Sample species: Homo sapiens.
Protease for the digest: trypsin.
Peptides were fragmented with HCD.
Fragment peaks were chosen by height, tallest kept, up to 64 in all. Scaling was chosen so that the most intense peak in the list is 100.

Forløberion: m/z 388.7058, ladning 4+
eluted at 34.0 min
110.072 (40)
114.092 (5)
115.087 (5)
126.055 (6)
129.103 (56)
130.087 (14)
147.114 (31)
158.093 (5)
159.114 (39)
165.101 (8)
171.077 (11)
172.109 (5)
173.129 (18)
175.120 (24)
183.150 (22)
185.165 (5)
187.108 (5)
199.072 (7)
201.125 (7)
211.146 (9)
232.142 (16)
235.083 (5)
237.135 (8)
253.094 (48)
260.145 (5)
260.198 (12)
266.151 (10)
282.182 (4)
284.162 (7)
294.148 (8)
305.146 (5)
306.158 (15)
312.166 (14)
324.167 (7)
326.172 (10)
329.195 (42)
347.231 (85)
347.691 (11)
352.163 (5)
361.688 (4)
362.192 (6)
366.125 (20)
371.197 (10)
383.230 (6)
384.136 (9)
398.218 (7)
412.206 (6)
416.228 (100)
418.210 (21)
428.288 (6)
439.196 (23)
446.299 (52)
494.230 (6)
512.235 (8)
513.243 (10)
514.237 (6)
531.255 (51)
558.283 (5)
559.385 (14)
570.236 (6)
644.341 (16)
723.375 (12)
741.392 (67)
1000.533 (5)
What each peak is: immonium H 110.072, y1-NH3 158.093, internal SV-CO 159.114, y3++ 165.101, a2 173.129, y1 175.120, internal PL-CO 183.150, internal SV 187.108, b2 201.125, internal PL 211.146, y2 232.142, internal VH 237.135, internal HD 253.094, internal MK 260.145, b3-H2O 282.182, internal SVH-H2O 306.158, y3-NH3 312.166, internal SVH 324.167, internal PLD 326.172, y3 329.195, internal VHD 352.163, y7-H2O++ 362.192, y7++ 371.197, internal HDM 384.136, y4-H2O 398.218, y4 416.228, y11+++ 418.210, internal SVHD 439.196, internal HDMK 512.235, y5-H2O 513.243, y5 531.255, y10++ 558.283, y6 644.341, y7 741.392, y9 1000.533
Call: LSVHDMKPLDSPGR
Confidence: 0.99
Chemical formula: C66H110N20O21S; Precursor error: +4.2 ppm; Bond coverage: 11 of 13; Organism: Homo sapiens; Neutral mass: 1550.794 Da